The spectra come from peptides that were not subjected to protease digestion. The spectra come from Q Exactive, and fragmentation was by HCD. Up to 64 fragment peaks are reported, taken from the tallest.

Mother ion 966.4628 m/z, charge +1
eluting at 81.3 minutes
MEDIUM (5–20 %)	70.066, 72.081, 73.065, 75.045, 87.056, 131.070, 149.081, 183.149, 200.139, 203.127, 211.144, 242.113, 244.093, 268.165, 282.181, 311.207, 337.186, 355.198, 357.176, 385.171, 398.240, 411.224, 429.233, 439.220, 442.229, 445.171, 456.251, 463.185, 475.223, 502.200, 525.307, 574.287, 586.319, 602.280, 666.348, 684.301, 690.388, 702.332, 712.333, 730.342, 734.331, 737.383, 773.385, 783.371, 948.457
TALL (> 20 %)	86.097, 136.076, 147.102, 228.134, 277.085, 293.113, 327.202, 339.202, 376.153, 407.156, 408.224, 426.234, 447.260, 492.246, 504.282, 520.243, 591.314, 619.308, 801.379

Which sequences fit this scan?
M(+15.99)EVSGPLAF - firm, 99%

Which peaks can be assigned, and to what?
y4 = 447.260 | b3 = 376.153 | y6 = 591.314 | b2 = 277.085 | b8 = 801.379 | y5 = 504.282 | internal GPLA = 339.202 | Imm-L/I = 86.097 | b7 = 730.342 | b8-CH4SO = 737.383 | Imm-V = 72.081 | b4 = 463.185 | internal GPL = 268.165 | internal SGPL = 355.198 | Imm-P = 70.066 | internal PLA = 282.181 | b7-CH4SO = 666.348 | b8-H2O = 783.371 | a8 = 773.385 | b7-H2O = 712.333 | y7 = 690.388 | b5-H2O = 502.200 | parent-H2O = 948.457 | b4-H2O = 445.171 | internal SGP = 242.113

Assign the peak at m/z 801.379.
Identity of m/z 801.379: b8 - the first 8 residues (MEVSGPLA), charge 1+.

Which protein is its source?
G-protein coupled receptor 15 (GPR15, P49685), residues 284 to 292.

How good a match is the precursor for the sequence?
With a calculated m/z of 966.4601, the error comes to +2.8 ppm.